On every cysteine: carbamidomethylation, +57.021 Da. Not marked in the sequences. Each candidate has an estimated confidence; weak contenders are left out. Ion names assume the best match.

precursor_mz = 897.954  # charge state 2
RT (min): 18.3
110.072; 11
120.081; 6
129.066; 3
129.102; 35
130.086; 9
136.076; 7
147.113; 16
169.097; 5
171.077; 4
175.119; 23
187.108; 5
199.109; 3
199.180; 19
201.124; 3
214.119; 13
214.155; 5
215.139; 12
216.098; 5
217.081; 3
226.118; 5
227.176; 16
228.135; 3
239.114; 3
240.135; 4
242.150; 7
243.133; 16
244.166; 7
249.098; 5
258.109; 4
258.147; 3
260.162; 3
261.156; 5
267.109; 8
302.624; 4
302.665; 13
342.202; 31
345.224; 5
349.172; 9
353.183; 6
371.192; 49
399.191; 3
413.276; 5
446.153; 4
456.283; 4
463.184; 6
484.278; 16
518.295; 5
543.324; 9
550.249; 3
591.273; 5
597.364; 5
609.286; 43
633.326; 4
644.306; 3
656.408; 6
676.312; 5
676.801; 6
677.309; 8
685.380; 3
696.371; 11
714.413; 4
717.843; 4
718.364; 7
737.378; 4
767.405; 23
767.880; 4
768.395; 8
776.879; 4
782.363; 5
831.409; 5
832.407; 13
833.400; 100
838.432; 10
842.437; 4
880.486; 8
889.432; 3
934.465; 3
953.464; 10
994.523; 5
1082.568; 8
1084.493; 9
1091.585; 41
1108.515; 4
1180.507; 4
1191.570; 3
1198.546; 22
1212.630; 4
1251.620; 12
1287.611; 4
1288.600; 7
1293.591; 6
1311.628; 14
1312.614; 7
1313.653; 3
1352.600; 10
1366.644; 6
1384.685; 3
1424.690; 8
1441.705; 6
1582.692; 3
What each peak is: {"129.102": "y1-H2O", "130.086": "y1-NH3", "136.076": "Imm-Y", "147.113": "y1", "215.139": "a2", "243.133": "b2", "349.172": "y3", "353.183": "b3-H2O", "371.192": "b3", "456.283": "a4", "463.184": "int. PYSD", "484.278": "b4", "591.273": "y5-H2O", "597.364": "b5", "609.286": "y5", "633.326": "b11-H2O(2+)", "737.378": "y6", "767.880": "y13-H2O(2+)", "776.879": "y13(2+)", "832.407": "y14-H2O(2+)", "838.432": "y7", "842.437": "b7", "889.432": "parent-NH3(2+)", "953.464": "y8", "1084.493": "y9", "1180.507": "y10-H2O", "1198.546": "y10", "1293.591": "y11-H2O", "1311.628": "y11", "1424.690": "y12"}
Putative peptide: LEQLLNMDTKPYSDK
ID confidence: high, 99%
Modified residues: none
Monoisotopic mass: 1793.8870 Da
Share of listed intensity explained: 37%
Bonds covered: 11 of 14
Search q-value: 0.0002
Protein: Glutamine synthetase (LOC100842712, I1J2T4)
Position in protein: 62-76
Measured neutral mass: 1793.893 Da
Likely interfering peptide: VNTDDCPNIASTYGIR (2+, m/z 898.42): y1 175.119, b2 214.119, y3 345.224, y6 696.371, y7 767.405, y8 880.486, y10 1091.585, y11 1251.620, y12 1366.644

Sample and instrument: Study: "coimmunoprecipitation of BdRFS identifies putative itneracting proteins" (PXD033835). Taxon: Brachypodium distachyon. Recorded for this sample: material: leaf; health: healthy; extract: co-immunoprecipitation eluate, in-gel trypsin digest. Protease used: trypsin. These are HCD spectra acquired on Q Exactive HF.